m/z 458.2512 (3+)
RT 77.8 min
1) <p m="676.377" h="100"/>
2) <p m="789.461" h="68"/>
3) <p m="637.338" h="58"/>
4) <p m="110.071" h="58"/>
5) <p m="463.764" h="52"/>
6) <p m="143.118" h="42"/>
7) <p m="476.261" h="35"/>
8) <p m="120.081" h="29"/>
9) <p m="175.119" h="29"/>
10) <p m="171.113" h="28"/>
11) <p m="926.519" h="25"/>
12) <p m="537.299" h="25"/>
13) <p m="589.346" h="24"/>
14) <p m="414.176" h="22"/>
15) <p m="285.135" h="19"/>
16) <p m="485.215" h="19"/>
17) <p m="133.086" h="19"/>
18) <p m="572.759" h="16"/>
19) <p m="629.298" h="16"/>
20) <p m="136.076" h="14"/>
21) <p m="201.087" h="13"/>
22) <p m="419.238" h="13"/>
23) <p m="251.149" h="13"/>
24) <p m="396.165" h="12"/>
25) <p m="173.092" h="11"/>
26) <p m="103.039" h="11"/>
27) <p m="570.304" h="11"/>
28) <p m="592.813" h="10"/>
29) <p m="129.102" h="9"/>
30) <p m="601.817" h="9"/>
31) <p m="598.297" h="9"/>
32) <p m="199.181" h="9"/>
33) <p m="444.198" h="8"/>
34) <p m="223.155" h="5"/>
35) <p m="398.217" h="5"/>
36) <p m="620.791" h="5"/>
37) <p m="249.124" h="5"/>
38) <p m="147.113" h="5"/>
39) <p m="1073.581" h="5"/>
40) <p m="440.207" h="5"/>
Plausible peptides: {"VAEFHLSLGPFR": "confident, 99%"}
Mods: none; Molecular formula: C65H97N17O16; Theoretical neutral mass: 1371.7299 Da; Precursor mass error: +1.3 ppm; Cleavages seen: 10 of 11; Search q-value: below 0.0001; Protein match: UPF0262 protein Pden_1958 (Pden_1958, A1B3F6); Residues: 80-91; Stretches of unproven order: P10-F11
Peak assignments:
1) <p m="676.377" h="100"/> (y6)
2) <p m="789.461" h="68"/> (y7)
3) <p m="637.338" h="58"/> (y11^2)
4) <p m="110.071" h="58"/> (immonium H)
5) <p m="463.764" h="52"/> (y8^2)
6) <p m="143.118" h="42"/> (a2)
7) <p m="476.261" h="35"/> (y4)
8) <p m="120.081" h="29"/> (immonium F)
9) <p m="175.119" h="29"/> (y1)
10) <p m="171.113" h="28"/> (b2)
11) <p m="926.519" h="25"/> (y8)
12) <p m="537.299" h="25"/> (y9^2)
13) <p m="589.346" h="24"/> (y5)
14) <p m="414.176" h="22"/> (internal EFH)
15) <p m="285.135" h="19"/> (internal FH)
16) <p m="485.215" h="19"/> (internal AEFH)
17) <p m="133.086" h="19"/> (?)
18) <p m="572.759" h="16"/> (?)
19) <p m="629.298" h="16"/> (?)
20) <p m="136.076" h="14"/> (?)
21) <p m="201.087" h="13"/> (internal AE)
22) <p m="419.238" h="13"/> (y3)
23) <p m="251.149" h="13"/> (internal HL)
24) <p m="396.165" h="12"/> (internal EFH-H2O)
25) <p m="173.092" h="11"/> (internal AE-CO)
26) <p m="103.039" h="11"/> (?)
27) <p m="570.304" h="11"/> (?)
28) <p m="592.813" h="10"/> (y10-H2O^2)
29) <p m="129.102" h="9"/> (?)
30) <p m="601.817" h="9"/> (y10^2)
31) <p m="598.297" h="9"/> (?)
32) <p m="199.181" h="9"/> (?)
33) <p m="444.198" h="8"/> (?)
34) <p m="223.155" h="5"/> (internal HL-CO)
35) <p m="398.217" h="5"/> (internal FHL)
36) <p m="620.791" h="5"/> (?)
37) <p m="249.124" h="5"/> (?)
38) <p m="147.113" h="5"/> (?)
39) <p m="1073.581" h="5"/> (y9)
40) <p m="440.207" h="5"/> (?)

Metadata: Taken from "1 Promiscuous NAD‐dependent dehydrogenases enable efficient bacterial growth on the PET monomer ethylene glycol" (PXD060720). The sample was prepared from Paracoccus denitrificans SD1. The study asks which enzymes let Paracoccus denitrificans grow on the PET monomer ethylene glycol. Label-free whole-cell proteomics compared cells grown on ethylene glycol with cells grown on glyoxylate, and also profiled laboratory-evolved strains grown on ethylene glycol. Cell pellets lysed in detergent with heat and sonication, reduced (TCEP), alkylated (iodoacetamide), SP3 cleanup and tryptic digest, C18 desalting; nanoLC C18 reversed-phase, Orbitrap, data-independent acquisition. The sample: material: cells. The proteins were cleaved with trypsin. The spectra come from Orbitrap Exploris 480, and fragmentation was by HCD.